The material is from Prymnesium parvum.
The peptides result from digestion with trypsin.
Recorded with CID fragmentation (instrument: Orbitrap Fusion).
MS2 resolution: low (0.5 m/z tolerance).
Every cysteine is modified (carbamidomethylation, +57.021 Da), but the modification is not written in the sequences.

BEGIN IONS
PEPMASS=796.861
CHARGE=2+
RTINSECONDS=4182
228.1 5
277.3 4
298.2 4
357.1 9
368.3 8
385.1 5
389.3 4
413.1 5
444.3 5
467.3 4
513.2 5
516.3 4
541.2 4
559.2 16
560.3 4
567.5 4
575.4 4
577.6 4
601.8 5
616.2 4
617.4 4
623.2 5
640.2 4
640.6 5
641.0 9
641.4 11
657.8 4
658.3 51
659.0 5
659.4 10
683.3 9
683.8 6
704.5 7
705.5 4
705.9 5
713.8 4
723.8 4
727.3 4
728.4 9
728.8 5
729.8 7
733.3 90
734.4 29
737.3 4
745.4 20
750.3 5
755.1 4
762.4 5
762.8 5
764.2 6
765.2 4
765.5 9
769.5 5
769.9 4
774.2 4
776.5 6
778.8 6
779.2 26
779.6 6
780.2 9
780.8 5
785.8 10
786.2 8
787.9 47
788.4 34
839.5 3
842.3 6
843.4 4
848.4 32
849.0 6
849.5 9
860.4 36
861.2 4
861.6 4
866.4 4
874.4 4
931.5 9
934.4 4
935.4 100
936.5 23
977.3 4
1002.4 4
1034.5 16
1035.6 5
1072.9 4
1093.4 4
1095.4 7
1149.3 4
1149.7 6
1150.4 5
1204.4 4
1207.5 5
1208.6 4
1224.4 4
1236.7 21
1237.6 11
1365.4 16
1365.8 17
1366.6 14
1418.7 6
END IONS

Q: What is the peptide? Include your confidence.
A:
#1 NIESDVSDPCSTLR (0.99)

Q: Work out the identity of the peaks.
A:
y3 +TLR	389.3
y6 +PCS	733.3
y7 +D	848.4
y8 +S	935.4
y9 +V	1034.5
y11 +SD	1236.7
y12 +E	1365.8
y12^2	683.3
b2 +NI	228.1
b3 +E	357.1
b4 +S	444.3
b5 +D	559.2
b6 +V	658.3
b7 +S	745.4
b8 +D	860.4
b11 +PCS	1204.4
b13 +TL	1418.7
b5-H2O	541.2
b6-NH3	641.4
b7-H2O	727.3
b7-NH3	728.4
b8-H2O	842.3
precursor-H2O^2	787.9
b5 M+1	560.3
y6 M+1	734.4
b8 M+1	861.2
y8 M+1	936.5
y9 M+1	1035.6
y11 M+1	1237.6

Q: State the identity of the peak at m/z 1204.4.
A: Ion: b11. m/z: 1204.4. Corresponds to the first 11 residues (NIESDVSDPCS), charge 1+.

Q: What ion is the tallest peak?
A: The peak at m/z 935.4 comes from y8, that is, the last 8 residues (SDPCSTLR), charge 1+.

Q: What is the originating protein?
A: Uncharacterized protein (AB1Y20_018517, A0AB34JNZ6), residues 107 to 120.